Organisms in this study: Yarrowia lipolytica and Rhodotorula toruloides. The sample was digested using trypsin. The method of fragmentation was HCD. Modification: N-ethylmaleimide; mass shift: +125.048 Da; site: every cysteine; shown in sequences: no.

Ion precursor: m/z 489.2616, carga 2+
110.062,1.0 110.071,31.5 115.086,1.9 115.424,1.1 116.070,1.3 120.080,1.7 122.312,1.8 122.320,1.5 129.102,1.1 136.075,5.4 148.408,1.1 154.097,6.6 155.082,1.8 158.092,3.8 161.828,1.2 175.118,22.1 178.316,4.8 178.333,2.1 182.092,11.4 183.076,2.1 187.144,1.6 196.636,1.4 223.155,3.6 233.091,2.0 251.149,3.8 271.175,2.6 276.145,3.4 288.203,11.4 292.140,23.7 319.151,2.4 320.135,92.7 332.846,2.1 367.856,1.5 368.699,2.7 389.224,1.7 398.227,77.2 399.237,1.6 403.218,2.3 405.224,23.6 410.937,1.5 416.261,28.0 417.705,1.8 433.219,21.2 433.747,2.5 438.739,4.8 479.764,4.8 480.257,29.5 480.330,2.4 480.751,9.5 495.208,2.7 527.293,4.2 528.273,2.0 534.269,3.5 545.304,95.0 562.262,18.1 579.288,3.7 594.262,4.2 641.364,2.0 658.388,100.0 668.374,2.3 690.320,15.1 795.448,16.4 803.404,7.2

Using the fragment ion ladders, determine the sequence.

The neutral mass calculated from the precursor m/z 489.2616 and charge 2+ is 976.509 Da.

Stepping through the y ions from the C-terminus, beginning from water plus a proton (19.018):
y1 175.118: +156.100 = R
y2 288.203: +113.085 = L/I
y3 416.261: +128.058 = Q
y4 545.304: +129.043 = E
y5 658.388: +113.084 = L/I
y6 795.448: +137.060 = H
Last y ion to whole peptide (MH+): 182.07 = residues not identified by this step

Series: b; read from: N-terminus; start: a proton (1.007):
b ion 183.076: +182.069 = residues not identified by this step
b ion 320.135: +137.059 = H
b ion 433.219: +113.084 = L/I
b ion 562.262: +129.043 = E
b ion 690.320: +128.058 = Q
b ion 803.404: +113.084 = L/I
Step from the last b ion to MH+ less water: 156.10 = R

Together the steps give <gap 182.069>HLEQLR, with each open stretch written as its mass. Leu and Ile weigh the same, so both are written L.

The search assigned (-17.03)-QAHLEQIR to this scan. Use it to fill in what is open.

Gap 182.069 -> (-17.03)-QA (182.069)
Peptide mass: 976.509 Da (calculated).

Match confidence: 99%
Ion assignments:
658.388  y5
545.304  y4
320.135  b3
398.227  y6(2+)
110.071  immonium H
480.257  prec-H2O(2+)
416.261  y3
292.140  a3
405.224  a4
175.118  y1
433.219  b4
562.262  b5
795.448  y6
690.320  b6
288.203  y2
480.751  prec-NH3(2+)
803.404  b7
527.293  y4-H2O
251.149  internal HL
158.092  y1-NH3
223.155  internal HL-CO
534.269  a5
271.175  y2-NH3
433.747  y7(2+)
183.076  b2
641.364  y5-NH3
528.273  y4-NH3
155.082  a2
389.224  y6-H2O(2+)
399.237  y3-NH3